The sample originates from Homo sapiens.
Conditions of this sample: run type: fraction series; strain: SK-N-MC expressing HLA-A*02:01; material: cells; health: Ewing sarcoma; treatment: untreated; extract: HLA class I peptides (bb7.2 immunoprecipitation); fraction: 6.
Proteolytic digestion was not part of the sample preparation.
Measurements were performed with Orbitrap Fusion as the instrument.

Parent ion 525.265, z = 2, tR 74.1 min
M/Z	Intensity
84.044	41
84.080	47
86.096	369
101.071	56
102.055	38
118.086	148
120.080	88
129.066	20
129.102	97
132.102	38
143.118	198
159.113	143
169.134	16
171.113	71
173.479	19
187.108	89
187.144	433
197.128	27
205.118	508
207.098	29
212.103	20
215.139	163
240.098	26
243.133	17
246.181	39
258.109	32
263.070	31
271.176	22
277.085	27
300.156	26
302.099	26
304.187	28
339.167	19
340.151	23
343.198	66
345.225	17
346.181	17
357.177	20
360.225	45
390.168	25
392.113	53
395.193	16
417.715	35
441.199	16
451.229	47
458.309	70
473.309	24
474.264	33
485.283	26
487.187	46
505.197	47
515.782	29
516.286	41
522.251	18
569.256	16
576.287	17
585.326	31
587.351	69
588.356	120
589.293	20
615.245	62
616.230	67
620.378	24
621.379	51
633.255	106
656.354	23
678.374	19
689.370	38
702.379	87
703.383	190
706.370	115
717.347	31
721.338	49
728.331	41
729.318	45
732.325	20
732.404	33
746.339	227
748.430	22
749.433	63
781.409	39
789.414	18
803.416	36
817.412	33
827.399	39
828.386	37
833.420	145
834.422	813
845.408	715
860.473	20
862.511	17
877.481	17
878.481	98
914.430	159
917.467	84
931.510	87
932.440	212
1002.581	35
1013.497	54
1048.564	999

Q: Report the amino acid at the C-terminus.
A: The residue is valine (V).

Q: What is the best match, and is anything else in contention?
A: QLDM[+15.9949]ELVSV
Estimated probability: 0.99

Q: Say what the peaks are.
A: 118.09 -> y1, 205.12 -> y2, 304.19 -> y3, 357.18 -> b3, 633.26 -> b5, 746.34 -> b6, 845.41 -> b7, 932.44 -> b8, 187.11 -> y2-18, 339.17 -> b3-18, 340.15 -> b3-17, 487.19 -> b4-17, 569.26 -> b5-64, 615.25 -> b5-18, 616.23 -> b5-17, 728.33 -> b6-18, 729.32 -> b6-17, 781.41 -> b7-64, 827.40 -> b7-18, 828.39 -> b7-17, 914.43 -> b8-18, 101.07 -> a1, 817.41 -> a7, 390.17 -> internal M[+15.9949]EL, 392.11 -> internal DM[+15.9949]E, 505.20 -> internal LDM[+15.9949]E, 84.04 -> imm E-18, 86.10 -> imm L/I, 102.06 -> imm E
Probably co-isolated: GLEQFINKV (2+, m/z 524.30): 171.11 -> b2, 246.18 -> y2, 300.16 -> b3, 360.23 -> y3, 473.31 -> y4, 620.38 -> y5, 748.43 -> y6, 877.48 -> y7